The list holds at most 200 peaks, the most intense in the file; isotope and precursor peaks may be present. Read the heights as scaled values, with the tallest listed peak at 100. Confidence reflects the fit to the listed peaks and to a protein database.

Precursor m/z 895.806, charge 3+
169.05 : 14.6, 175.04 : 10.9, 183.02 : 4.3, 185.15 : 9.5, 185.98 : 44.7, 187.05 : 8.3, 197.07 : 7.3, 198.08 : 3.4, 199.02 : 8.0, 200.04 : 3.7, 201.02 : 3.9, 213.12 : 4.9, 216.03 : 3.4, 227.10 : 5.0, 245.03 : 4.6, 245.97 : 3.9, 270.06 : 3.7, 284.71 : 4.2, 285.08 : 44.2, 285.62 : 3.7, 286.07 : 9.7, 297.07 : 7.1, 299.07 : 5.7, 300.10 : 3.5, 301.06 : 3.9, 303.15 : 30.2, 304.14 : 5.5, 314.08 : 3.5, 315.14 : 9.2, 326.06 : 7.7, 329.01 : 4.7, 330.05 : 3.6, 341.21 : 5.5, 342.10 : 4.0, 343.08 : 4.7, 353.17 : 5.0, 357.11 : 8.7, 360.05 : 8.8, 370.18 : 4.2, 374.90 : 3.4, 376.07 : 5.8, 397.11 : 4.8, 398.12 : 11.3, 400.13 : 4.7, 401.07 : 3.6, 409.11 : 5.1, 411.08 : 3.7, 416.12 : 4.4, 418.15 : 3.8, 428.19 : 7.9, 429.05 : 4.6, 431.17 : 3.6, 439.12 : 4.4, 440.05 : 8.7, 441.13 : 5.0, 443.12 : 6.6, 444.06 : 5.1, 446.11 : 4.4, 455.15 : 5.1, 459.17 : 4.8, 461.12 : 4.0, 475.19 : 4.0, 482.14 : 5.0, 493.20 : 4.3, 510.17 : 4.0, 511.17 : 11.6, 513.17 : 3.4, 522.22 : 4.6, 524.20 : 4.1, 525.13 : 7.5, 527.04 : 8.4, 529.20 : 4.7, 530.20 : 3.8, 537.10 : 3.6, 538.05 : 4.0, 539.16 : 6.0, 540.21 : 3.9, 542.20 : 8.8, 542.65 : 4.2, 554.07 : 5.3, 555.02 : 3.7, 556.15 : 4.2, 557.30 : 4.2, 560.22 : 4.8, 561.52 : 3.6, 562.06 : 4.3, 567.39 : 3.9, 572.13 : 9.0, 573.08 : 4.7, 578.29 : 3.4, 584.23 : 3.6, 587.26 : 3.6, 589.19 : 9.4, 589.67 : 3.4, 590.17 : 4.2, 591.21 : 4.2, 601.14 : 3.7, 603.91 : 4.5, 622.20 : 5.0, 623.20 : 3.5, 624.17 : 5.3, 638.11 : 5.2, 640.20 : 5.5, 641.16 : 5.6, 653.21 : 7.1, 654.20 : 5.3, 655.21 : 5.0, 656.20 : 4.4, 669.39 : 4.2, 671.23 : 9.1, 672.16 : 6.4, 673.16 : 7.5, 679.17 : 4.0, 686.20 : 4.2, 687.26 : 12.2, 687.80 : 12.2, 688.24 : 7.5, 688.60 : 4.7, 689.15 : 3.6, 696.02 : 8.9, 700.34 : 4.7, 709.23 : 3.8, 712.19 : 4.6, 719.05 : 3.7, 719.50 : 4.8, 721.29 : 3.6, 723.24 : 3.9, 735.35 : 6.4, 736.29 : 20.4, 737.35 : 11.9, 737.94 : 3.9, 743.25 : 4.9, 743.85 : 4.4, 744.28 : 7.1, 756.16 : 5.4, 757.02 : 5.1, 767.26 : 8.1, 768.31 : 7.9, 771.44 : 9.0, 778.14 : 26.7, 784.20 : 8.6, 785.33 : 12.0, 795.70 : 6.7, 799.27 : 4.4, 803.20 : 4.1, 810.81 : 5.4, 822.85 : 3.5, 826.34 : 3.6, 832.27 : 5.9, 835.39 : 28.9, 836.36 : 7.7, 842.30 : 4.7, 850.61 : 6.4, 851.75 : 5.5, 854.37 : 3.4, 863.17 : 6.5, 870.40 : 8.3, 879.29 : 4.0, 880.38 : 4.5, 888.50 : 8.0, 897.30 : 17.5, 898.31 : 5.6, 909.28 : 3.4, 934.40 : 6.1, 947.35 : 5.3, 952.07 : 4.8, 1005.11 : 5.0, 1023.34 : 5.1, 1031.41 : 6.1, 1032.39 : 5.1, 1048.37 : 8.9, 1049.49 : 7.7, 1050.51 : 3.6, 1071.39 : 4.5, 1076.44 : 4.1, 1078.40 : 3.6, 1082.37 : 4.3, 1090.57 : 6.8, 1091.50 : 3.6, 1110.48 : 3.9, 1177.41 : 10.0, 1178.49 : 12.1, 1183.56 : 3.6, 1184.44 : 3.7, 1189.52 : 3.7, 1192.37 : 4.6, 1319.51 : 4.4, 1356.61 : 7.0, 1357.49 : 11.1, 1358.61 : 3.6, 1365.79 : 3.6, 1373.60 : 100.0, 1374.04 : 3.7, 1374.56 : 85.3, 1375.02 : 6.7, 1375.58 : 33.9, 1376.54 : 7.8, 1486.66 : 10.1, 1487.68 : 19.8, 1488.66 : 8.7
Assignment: GQVILENMNTVIPVENVVFNGDKR (0.99)
Elemental formula: C117H193N33O37S
Monoisotopic mass: 2684.3956 Da
Explained intensity: 27%
Cleavages seen: 16 of 23
Source protein: Hemolysin-type calcium-binding region (Tery_2055, Q113M8)
Fragment ions: y12 = 1373.60; b2 = 185.98; b3 = 285.08; y2 = 303.15; y7 = 835.39; y6 = 736.29; b2-17 = 169.05; y12^2 = 687.80; y6 isotope = 737.35; b5 = 511.17; b4 = 398.12; y1 = 175.04; y13 = 1486.66; y10 = 1177.41; y5 = 589.19; y5-17 = 572.13; y9 = 1048.37; y7 isotope = 836.36; y8 = 934.40; b6 = 640.20; y4 = 475.19

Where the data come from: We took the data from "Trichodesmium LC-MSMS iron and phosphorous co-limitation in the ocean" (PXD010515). The sample was obtained from Trichodesmium erythraeum IMS101. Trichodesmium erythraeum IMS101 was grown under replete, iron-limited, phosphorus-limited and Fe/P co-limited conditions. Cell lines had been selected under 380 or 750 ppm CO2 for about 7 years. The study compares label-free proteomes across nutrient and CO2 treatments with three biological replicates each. Conditions of this sample: strain: IMS101. The digesting enzyme was trypsin. Run on Orbitrap Fusion. The fragment scans are low resolution (about ±0.5 m/z).